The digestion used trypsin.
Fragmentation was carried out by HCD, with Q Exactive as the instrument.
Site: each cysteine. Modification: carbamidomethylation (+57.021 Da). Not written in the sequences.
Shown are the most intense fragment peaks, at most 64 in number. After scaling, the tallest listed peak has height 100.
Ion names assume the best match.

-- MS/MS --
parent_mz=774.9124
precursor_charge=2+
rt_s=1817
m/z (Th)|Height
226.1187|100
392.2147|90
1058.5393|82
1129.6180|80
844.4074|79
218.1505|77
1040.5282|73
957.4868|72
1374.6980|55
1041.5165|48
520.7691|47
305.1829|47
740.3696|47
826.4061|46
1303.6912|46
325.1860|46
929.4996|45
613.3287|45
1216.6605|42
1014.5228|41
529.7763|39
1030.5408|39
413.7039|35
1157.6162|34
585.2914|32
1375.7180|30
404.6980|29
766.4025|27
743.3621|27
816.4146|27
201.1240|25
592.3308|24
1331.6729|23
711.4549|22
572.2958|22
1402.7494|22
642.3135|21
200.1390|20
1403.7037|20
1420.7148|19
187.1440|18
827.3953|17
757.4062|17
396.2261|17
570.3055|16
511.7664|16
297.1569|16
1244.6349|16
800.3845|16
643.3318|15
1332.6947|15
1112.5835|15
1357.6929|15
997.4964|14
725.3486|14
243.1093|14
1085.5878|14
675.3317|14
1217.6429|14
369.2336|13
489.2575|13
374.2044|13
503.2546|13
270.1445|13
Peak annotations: none
Ranking: unknown
Precursor neutral mass: 1547.810 Da